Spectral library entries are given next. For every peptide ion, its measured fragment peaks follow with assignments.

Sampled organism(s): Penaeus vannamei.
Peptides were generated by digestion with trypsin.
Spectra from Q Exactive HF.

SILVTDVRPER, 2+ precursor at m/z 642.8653
'110.071' '39';
'112.087' '12' <R-NH3 immonium>;
'133.060' '11';
'136.076' '18';
'139.086' '9';
'141.093' '20';
'143.101' '22';
'143.110' '9';
'145.099' '33';
'145.110' '9';
'147.109' '16';
'149.116' '7';
'157.097' '9';
'158.094' '8' <y1-NH3>;
'159.104' '14';
'160.087' '10';
'161.110' '11';
'163.098' '8';
'163.111' '26';
'173.128' '70' <a2>;
'175.119' '84' <y1>;
'185.164' '11';
'201.123' '58' <b2>;
'201.181' '74';
'203.183' '28';
'205.190' '14';
'219.191' '52';
'221.194' '23';
'223.200' '10';
'231.148' '9';
'253.079' '12';
'304.226' '11';
'305.208' '22';
'314.207' '37' <b3>;
'323.218' '22';
'328.695' '100' <y5(2+)>;
'362.228' '12';
'376.246' '42';
'386.212' '8' <y6(2+)>;
'401.214' '21' <y3>;
'404.276' '12';
'418.294' '19';
'451.314' '25';
'477.786' '21';
'542.808' '19' <y9(2+)>;
'633.854' '10' <precursor-H2O(2+)>;
'634.369' '21';
'639.358' '11' <y5-NH3>;
'656.385' '16' <y5>;
'812.435' '21';
'855.432' '22' <y7-NH3>;
'867.469' '11';
'872.462' '11' <y7>;
'892.486' '8';
'893.483' '11';
'909.516' '19';
'954.507' '12' <y8-NH3>;
'963.524' '9';
'978.491' '9';
'979.479' '13';
'980.553' '24';
'1067.581' '12' <y9-NH3>;
'1110.622' '7' <b10>;
'1142.652' '7'
Match probability: 99%